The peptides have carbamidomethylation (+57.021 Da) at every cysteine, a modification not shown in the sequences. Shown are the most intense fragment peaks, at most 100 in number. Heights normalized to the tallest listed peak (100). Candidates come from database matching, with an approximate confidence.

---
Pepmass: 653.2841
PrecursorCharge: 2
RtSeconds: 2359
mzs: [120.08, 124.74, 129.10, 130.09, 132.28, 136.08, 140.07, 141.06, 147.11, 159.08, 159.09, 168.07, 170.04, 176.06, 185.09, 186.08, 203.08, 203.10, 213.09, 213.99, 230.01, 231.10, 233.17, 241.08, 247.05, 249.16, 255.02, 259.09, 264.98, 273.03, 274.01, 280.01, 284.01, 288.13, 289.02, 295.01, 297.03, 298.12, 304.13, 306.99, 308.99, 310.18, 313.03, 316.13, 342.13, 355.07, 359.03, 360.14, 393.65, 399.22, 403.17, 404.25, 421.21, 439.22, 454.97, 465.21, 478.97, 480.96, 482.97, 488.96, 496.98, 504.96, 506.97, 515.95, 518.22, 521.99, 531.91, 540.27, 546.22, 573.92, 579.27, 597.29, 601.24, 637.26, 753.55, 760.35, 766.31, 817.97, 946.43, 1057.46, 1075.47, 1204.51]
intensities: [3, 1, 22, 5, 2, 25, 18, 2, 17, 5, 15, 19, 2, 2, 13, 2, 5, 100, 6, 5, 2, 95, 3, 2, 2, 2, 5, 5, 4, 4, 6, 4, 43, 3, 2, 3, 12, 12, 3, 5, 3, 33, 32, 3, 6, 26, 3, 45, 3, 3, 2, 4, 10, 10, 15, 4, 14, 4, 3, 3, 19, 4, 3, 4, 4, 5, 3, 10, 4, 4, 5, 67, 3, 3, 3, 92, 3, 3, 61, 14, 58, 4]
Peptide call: TEEWYGTQ[+0.9840]YK
Reliability: 99%
Modified residues: deamidation on Q8 | Precursor mass error: -1.9 ppm | Intensity explained: 69% | Organism: Homo sapiens | Measured neutral mass: 1304.554 Da | Order not fixed by the main ion series: none
Ion assignments: 203.10 [a2]; 231.10 [b2]; 760.35 [y6]; 597.29 [y5]; 946.43 [y7]; 1075.47 [y8]; 360.14 [b3]; 310.18 [y2]; 136.08 [imm. Y]; 129.10 [y1-H2O]; 147.11 [y1]; 159.09 [imm. W]; 1057.46 [y8-H2O]; 298.12 [internal-EW-H2O]; 540.27 [y4]; 421.21 [y3-H2O]; 439.22 [y3]; 213.09 [b2-H2O]; 342.13 [b3-H2O]; 579.27 [y5-H2O]; 159.08 [internal-GT]; 130.09 [y1-NH3]; 259.09 [internal-EE]; 1204.51 [y9]; 546.22 [b4]; 465.21 [y7-NH3(2+)]; 518.22 [a4]; 288.13 [internal-EW-CO]; 766.31 [b6]; 316.13 [internal-EW]; 241.08 [internal-EE-H2O]; 141.06 [internal-GT-H2O]

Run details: The analysed material came from Homo sapiens. Enzymatic digestion was performed using trypsin. For these spectra the fragmentation method was HCD.